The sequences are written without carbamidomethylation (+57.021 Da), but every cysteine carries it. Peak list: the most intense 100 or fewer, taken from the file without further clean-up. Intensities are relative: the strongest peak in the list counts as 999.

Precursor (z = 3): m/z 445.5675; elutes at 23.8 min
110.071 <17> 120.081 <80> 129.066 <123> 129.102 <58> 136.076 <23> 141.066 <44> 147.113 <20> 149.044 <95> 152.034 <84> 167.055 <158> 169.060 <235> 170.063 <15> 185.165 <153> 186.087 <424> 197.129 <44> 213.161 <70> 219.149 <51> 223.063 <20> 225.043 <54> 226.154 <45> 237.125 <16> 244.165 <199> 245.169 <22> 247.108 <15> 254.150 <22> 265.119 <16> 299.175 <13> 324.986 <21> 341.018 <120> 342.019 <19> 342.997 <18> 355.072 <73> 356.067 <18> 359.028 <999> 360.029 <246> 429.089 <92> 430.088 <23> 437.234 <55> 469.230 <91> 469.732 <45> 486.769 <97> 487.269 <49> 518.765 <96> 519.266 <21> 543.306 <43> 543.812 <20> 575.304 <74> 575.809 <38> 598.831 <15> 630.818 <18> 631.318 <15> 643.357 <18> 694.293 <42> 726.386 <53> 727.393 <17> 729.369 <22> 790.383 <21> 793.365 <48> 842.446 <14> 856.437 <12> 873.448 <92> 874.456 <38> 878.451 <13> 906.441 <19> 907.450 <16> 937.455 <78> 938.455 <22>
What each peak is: 147.11 [y1] | 244.17 [y2] | 643.36 [y5] | 790.38 [y6] | 937.46 [y7] | 469.23 [y7^2] | 518.77 [y8^2] | 575.30 [y9^2] | 186.09 [b2] | 299.18 [b3] | 129.10 [y1-18] | 226.15 [y2-18] | 726.39 [y6-64] | 437.23 [y7-64^2] | 486.77 [y8-64^2] | 543.31 [y9-64^2] | 630.82 [y10-17^2] | 169.06 [b2-17] | 120.08 [imm. F] | 170.06 [b2-17+i] | 245.17 [y2+i] | 469.73 [y7^2+i] | 487.27 [y8-64^2+i] | 519.27 [y8^2+i] | 543.81 [y9-64^2+i] | 575.81 [y9^2+i] | 631.32 [y10-17^2+i] | 727.39 [y6-64+i] | 938.46 [y7+i]
Best match: GQIVFM[Oxidation]NREPK [confident]
Modified residues: oxidation on M6; Formula: C58H95N17O17S; Calculated mass: 1333.6813 Da; Error: -0.4 ppm; Share of listed intensity explained: 40%; Bonds covered: 7 of 10; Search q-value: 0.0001; Precursor neutral mass: 1333.681 Da

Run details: Species sampled: Homo sapiens. Sample details: material: depleted plasma; treatment: adalimumab; clinical group: axial spondyloarthritis, non-responder. The digestion used trypsin. The mass spectrometer was Q Exactive HF.